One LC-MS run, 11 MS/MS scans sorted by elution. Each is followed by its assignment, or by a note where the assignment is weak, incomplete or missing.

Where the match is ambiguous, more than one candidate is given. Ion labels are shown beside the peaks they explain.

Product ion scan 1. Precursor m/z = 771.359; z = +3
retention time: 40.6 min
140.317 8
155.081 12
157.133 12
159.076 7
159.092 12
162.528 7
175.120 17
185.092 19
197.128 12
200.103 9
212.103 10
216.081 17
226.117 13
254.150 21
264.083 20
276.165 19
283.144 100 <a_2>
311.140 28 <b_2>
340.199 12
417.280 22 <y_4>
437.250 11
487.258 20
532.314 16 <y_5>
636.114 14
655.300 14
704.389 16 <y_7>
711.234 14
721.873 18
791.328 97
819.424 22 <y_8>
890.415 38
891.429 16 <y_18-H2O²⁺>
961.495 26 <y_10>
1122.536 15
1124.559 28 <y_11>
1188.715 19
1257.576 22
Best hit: YFTTDDSGSLTYAADATDKAAK
Certainty: 0.90
Could also be: nothing close
Backbone bonds with an ion: 7 of 21
Measured neutral mass: 2311.055 Da
Residues the ladder does not order: Y1-F2, T3-T11, A16-T17, K19-K22

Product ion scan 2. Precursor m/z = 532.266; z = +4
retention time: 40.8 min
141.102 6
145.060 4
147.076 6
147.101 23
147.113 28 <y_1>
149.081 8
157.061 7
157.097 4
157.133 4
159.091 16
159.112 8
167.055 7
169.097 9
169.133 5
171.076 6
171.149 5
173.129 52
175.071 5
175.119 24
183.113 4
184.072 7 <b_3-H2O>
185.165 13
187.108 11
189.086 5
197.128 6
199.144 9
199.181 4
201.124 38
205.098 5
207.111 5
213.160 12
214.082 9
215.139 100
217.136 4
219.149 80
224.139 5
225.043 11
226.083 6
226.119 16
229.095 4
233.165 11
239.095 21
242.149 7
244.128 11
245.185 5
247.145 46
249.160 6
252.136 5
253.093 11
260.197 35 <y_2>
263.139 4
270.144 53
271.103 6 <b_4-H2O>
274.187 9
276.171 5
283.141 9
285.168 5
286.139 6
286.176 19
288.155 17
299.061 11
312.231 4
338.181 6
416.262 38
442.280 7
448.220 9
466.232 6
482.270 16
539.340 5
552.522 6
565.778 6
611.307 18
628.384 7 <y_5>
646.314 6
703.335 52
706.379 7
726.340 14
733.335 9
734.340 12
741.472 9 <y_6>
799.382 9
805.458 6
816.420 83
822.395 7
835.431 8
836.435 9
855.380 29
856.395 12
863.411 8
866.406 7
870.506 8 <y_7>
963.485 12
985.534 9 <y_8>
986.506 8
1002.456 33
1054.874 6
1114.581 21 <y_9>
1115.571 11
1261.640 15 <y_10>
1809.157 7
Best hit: GGSSIYGDKFEDEIRPDLK
Certainty: 0.90
Could also be: nothing close
Backbone bonds with an ion: 8 of 18
Measured neutral mass: 2125.035 Da
Residues the ladder does not order: G1-K9, R15-D17

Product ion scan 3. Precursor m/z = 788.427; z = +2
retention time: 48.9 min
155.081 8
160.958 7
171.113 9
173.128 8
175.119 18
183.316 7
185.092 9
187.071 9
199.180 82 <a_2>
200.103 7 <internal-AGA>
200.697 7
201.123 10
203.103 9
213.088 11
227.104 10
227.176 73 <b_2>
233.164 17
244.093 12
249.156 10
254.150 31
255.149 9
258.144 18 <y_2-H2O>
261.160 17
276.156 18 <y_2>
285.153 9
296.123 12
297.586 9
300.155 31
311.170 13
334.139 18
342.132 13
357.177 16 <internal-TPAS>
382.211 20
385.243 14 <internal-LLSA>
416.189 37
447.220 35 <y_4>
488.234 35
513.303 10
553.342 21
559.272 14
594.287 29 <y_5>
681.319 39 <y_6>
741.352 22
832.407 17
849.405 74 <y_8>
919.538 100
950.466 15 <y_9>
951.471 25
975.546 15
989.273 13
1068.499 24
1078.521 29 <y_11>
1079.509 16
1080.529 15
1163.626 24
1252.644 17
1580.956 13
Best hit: LLLSAGATPASFGNEK
Certainty: 0.90
Could also be: nothing close
Backbone bonds with an ion: 8 of 15
Measured neutral mass: 1574.839 Da
Residues the ladder does not order: L3-A5, G6-A7, P9-A10, G13-N14, E15-K16

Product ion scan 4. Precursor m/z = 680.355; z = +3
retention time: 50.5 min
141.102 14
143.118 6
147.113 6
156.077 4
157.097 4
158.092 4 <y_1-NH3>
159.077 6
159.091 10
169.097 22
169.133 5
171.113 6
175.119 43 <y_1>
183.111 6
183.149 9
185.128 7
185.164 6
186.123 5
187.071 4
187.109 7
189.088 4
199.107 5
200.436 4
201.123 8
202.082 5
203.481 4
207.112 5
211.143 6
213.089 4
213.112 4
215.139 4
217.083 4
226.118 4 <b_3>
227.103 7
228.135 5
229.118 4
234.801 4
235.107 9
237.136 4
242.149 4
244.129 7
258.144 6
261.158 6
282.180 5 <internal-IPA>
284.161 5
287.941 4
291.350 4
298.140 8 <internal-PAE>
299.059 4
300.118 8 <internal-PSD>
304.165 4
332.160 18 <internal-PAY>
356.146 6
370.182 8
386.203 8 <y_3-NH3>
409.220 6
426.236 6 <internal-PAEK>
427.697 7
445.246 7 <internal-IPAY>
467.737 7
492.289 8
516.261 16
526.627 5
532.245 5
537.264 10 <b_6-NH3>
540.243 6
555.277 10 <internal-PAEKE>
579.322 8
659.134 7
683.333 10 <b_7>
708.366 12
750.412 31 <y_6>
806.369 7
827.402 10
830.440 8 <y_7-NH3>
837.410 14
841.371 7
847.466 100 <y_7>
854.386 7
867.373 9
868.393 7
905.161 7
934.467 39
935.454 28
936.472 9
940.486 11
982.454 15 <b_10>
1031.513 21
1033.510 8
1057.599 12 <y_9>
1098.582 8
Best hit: GAPAEKEPSDPIPAYLLDR
Certainty: 0.85
Could also be: nothing close
Backbone bonds with an ion: 6 of 18
Measured neutral mass: 2038.043 Da
Residues the ladder does not order: G1-P3, A4-E7, P8-D10, P11-I12, A14-D18

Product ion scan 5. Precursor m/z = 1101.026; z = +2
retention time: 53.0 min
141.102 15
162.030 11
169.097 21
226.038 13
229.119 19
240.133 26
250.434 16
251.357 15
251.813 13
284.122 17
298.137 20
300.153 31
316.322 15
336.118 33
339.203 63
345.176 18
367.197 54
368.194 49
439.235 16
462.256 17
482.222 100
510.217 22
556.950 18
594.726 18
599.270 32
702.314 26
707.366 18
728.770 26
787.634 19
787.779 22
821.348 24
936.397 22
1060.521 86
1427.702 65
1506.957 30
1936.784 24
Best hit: none found
Measured neutral mass: 2200.037 Da

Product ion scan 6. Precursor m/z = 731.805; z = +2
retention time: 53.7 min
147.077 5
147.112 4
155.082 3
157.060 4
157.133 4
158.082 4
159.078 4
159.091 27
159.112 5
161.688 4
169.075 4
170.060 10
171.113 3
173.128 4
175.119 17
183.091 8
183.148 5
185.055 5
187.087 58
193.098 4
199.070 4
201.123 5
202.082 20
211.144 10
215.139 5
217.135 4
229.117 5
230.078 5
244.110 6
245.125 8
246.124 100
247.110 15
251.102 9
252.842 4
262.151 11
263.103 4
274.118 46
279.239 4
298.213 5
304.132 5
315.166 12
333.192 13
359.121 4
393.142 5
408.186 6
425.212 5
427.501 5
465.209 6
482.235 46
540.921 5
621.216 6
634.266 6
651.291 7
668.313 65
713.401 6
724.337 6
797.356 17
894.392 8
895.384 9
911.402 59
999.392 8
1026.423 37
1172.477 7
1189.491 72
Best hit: unassigned
Measured neutral mass: 1461.595 Da

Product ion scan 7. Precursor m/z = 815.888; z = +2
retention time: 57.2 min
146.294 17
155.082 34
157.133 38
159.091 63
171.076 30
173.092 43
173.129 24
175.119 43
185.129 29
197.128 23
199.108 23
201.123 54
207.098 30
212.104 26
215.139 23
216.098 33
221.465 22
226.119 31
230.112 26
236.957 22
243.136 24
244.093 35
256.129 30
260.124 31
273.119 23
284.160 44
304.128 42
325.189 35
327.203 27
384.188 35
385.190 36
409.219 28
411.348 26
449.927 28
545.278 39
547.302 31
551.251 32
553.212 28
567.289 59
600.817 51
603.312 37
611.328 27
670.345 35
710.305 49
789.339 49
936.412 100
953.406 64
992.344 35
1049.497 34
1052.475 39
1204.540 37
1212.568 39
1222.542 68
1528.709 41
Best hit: no reliable match
Measured neutral mass: 1629.761 Da

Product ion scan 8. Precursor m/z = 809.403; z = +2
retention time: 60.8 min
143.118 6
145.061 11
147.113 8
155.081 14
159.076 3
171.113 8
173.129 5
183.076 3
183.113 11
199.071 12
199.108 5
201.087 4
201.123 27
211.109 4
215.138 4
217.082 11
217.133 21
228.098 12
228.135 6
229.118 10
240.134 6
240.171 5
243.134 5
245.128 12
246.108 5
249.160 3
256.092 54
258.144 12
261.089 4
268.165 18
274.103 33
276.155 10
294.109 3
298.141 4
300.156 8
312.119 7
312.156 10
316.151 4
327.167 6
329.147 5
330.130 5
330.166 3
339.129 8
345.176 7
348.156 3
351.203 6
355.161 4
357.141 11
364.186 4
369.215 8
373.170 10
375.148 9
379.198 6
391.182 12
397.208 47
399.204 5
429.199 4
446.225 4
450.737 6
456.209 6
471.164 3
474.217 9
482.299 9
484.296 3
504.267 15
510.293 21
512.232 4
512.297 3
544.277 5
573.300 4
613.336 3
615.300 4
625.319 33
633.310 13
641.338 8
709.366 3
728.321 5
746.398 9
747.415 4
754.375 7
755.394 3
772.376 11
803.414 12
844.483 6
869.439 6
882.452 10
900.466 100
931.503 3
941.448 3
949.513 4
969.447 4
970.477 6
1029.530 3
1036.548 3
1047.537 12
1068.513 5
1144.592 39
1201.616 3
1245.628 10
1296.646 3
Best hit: unassigned
Measured neutral mass: 1616.791 Da

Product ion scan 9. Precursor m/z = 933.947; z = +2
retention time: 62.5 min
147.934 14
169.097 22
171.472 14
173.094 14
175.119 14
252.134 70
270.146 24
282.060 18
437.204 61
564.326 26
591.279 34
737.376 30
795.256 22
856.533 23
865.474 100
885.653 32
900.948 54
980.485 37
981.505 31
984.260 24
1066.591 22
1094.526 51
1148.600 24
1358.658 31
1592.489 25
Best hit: not identified
Measured neutral mass: 1865.879 Da

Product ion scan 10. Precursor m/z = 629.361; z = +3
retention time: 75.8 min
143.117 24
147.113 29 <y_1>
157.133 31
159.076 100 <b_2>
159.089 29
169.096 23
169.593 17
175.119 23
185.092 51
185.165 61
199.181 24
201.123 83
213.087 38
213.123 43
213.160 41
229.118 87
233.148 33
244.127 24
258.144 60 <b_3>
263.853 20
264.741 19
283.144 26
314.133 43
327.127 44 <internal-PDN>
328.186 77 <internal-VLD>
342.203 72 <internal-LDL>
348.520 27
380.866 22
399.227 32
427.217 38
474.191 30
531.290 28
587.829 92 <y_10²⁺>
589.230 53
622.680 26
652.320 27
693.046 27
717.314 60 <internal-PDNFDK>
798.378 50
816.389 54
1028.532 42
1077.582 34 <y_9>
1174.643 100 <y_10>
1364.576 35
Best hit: SAVLDLIPDNFDKVVLK
Certainty: 0.80
Could also be: nothing close
Measured neutral mass: 1885.061 Da

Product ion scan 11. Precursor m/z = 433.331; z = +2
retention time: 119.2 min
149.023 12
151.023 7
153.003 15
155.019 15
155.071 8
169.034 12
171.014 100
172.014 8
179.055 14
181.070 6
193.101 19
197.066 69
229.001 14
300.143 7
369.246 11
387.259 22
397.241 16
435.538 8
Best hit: no confident match
Measured neutral mass: 864.647 Da

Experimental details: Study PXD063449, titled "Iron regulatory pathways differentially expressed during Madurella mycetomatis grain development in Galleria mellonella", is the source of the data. Derived from Madurella mycetomatis. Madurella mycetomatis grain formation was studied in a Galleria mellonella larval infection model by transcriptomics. Mycelia grown 7 days in iron-deplete medium, ground in liquid nitrogen, SDS lysis, FASP tryptic digest; 250 ng peptides on Dionex RSLCnano with Q Exactive, 2 h 13 min gradient, Top15 DDA; Proteome Discoverer search. Recorded for this sample: strain: MM55; material: mycelia; treatment: iron limitation; time: 7 days; medium: iron-deplete yeast nitrogen base with glucose and glutamine, pH 6.5; extract: SDS lysate, FASP tryptic digest. The proteins had been digested by trypsin. Acquisition: HCD on Q Exactive.